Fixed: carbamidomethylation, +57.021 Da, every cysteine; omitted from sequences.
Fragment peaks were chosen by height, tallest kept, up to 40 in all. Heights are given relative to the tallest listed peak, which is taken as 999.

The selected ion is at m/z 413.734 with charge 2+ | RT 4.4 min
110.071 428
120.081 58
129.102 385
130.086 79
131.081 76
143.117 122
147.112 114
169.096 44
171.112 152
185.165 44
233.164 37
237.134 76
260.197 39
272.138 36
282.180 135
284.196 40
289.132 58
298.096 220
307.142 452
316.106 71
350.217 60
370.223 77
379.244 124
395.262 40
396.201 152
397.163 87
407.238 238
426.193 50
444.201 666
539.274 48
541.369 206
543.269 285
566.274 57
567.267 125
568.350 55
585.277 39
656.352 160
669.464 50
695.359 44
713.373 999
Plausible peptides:
#1 IGLVHCK (0.99)
Modified residues: only the fixed ones; Chemical formula: C36H63N11O9S; Monoisotopic mass: 825.4531 Da; Share of listed intensity explained: 76%; Cleavages seen: 6 of 6; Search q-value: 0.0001; Measured neutral mass: 825.453 Da
Ions assigned: imm(H) = 110.071 | y1-H2O = 129.102 | y1-NH3 = 130.086 | a2 = 143.117 | y1 = 147.112 | b2 = 171.112 | internal VH = 237.134 | y4(2+) = 272.138 | b3 = 284.196 | y2-H2O = 289.132 | internal HC = 298.096 | y2 = 307.142 | internal LVH = 350.217 | internal VHC = 397.163 | internal GLVH = 407.238 | y3-H2O = 426.193 | y3 = 444.201 | y4 = 543.269 | y5 = 656.352 | y6 = 713.373

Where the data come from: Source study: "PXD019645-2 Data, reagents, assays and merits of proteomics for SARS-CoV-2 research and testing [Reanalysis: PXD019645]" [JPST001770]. Cleavage enzyme: trypsin. Measurements were performed with Orbitrap Fusion Lumos as the instrument.